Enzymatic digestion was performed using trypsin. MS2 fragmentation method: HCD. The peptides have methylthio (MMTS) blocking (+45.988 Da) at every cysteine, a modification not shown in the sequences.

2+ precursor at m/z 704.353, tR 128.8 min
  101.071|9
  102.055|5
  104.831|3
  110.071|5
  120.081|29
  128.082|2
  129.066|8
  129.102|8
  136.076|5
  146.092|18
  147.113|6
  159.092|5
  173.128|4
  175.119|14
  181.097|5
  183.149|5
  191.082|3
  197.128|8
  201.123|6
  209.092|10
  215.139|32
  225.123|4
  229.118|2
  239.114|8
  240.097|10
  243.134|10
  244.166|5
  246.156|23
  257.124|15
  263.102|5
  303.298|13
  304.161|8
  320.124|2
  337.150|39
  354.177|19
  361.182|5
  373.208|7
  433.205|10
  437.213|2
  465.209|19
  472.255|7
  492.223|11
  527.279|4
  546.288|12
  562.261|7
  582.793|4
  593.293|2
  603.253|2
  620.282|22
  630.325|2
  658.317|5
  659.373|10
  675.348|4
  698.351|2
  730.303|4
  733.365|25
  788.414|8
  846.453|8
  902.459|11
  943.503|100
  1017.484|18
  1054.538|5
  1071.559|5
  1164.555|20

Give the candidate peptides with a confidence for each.
[-17.0265]-QPQQPLLQMDAR
Estimated confidence: 0.99

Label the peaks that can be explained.
101.071 [imm(Q)], 175.119 [y1], 181.097 [a2], 191.082 [b2-H2O], 209.092 [b2], 246.156 [y2], 257.124 [int. QQ], 320.124 [b3-NH3], 337.150 [b3], 354.177 [int. PQQ], 361.182 [y3], 437.213 [a4], 465.209 [b4], 472.255 [y8++], 492.223 [y4], 527.279 [y9-H2O++], 562.261 [b5], 603.253 [y5-NH3], 620.282 [y5], 658.317 [b6-NH3], 675.348 [b6], 698.351 [int. PLLQMD], 733.365 [y6], 846.453 [y7], 943.503 [y8], 1054.538 [y9-NH3], 1071.559 [y9]

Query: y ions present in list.
y1, y2, y3, y4, y5, y6, y7, y8 and y9.

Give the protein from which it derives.
AT-rich interactive domain-containing protein 3B (Arid3b, Q9Z1N7), residues 15 to 26.